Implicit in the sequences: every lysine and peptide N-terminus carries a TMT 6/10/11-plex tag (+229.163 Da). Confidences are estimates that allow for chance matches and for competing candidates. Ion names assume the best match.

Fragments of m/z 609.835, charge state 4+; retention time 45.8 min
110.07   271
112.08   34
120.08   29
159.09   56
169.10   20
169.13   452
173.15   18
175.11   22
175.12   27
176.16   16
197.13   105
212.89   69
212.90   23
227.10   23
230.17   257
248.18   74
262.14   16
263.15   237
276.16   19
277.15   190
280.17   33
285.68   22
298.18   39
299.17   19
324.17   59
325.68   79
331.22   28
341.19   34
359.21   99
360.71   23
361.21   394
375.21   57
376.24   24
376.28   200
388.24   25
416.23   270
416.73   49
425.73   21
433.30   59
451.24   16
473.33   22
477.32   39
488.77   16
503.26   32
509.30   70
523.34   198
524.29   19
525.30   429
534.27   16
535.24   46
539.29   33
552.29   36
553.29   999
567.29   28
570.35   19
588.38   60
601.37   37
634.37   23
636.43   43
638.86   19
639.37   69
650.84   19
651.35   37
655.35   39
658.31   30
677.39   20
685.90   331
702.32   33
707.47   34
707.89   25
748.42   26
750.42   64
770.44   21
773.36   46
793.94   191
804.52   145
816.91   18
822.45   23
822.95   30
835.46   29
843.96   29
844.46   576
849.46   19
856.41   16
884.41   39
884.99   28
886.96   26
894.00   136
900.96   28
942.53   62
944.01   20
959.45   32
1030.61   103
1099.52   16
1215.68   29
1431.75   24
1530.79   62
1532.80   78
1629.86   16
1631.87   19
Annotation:
b3	553.29
y13^2	844.46
int PV-CO	169.13
a3	525.30
y10^2	685.90
immonium H	110.07
b2	416.23
tag ion	230.17
y1	376.28
y2	523.34
y12^2	793.94
b3^2	277.15
y5	804.52
y14^2	894.00
int PV	197.13
y7	1030.61
b1	359.21
b4^2	325.68
y11^2	750.42
y15^2	942.53
b5^2	375.21
b6-H2O^2	416.73
y3	636.43
int PEPAIF	655.35
int PVT	298.18
int PSR	341.19
y4	707.47
int PVT-H2O	280.17
immonium F	120.08
y13-H2O^2	835.46
b15^2	900.96
a1	331.22
y14-H2O^2	884.99
int PSRPE	567.29
a2	388.24
int EP	227.10
b6^2	425.73
y10-NH3^2	677.39
int PA	169.10
b13^2	816.91
Best hit: EGHPVTSEPSRPEPAIFK (firm)
Formula: C104[13C]8H176N26[15N]2O32 | Calculated mass: 2435.3215 Da | Cleavages seen: 14 of 17 | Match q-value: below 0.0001 | Protein: Sulfurtransferase (TST, F6ULU1) | Stretches of unproven order: P9-R11, P12-E13

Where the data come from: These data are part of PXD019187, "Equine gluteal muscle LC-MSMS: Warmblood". Derived from Equus caballus. Sample conditions: strain: Warmblood; material: gluteus medius muscle; mixed groups: myofibrillar myopathy and control horses in one TMT10 set; extract: RIPA buffer protein extract, tryptic peptides. Digestion protease: trypsin. Acquisition was done on Q Exactive HF.